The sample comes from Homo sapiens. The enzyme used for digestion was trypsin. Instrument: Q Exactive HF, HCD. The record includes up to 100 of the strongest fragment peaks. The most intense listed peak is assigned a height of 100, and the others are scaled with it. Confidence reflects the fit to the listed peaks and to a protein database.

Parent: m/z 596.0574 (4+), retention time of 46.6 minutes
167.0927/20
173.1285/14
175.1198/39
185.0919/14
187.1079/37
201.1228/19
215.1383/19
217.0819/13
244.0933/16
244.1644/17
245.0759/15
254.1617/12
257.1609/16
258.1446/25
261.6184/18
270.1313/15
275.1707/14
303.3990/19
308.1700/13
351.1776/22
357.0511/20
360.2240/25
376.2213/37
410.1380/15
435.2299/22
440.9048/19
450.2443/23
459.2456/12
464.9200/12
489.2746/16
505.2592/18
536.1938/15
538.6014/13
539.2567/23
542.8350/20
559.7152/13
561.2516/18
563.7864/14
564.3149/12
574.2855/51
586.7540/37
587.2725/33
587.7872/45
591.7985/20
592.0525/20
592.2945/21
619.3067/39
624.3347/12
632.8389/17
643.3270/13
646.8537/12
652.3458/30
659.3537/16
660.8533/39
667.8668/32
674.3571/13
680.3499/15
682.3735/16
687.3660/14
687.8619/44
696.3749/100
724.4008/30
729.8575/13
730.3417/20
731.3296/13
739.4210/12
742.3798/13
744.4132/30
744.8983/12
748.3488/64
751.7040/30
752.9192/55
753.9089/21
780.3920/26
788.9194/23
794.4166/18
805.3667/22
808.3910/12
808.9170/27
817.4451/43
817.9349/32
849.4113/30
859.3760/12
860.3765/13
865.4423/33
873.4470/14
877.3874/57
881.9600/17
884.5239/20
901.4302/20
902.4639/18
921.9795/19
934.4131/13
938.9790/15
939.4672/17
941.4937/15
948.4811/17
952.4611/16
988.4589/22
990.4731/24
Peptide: KSEH[Carbamidomethyl]LSVRPQTALEENETQK
Reliability: 0.35
Alternatives: KSE[Carbamidomethyl]HLSVRPQTALEENETQK, probability 0.15; K[Carbamidomethyl]SEHLSVRPQTALEENETQK, probability 0.10; [Carbamidomethyl]-KSEHLSVRPQTALEENETQK, probability 0.10
Too few site-determining ions to place the modification firmly.
Identified fragments, taking the likeliest candidate: 275.1707 [y2 +QK], 376.2213 [y3 +T], 505.2592 [y4 +E], 619.3067 [y5 +N], 748.3488 [y6 +E], 877.3874 [y7 +E], 990.4731 [y8 +L], 865.4423 [y15^2+], 921.9795 [y16^2+ +L], 751.7040 [y19^3+ +SEH[Carbamidomethyl]], 539.2567 [b4], 270.1313 [b4^2+], 652.3458 [b5 +L], 660.8533 [b11^2+], 440.9048 [b11^3+], 696.3749 [b12^2+ +A], 752.9192 [b13^2+ +L], 817.4451 [b14^2+ +E], 881.9600 [b15^2+ +E], 938.9790 [b16^2+ +N], 257.1609 [y2-H2O], 258.1446 [y2-NH3], 730.3417 [y6-H2O], 731.3296 [y6-NH3], 859.3760 [y7-H2O], 860.3765 [y7-NH3], 261.6184 [b4-NH3^2+], 687.3660 [b12-H2O^2+], 687.8619 [b12-NH3^2+], 744.4132 [b13-NH3^2+], 808.9170 [b14-NH3^2+], 873.4470 [b15-NH3^2+], 591.7985 [p-NH3^4+], 173.1285 [int LS-CO], 187.1079 [int SV], 201.1228 [int LS], 217.0819 [int SE], 244.0933 [int EN], 254.1617 [int RP], 308.1700 [int H[Carbamidomethyl]L], 592.0525 [p-NH3^4+ M+1]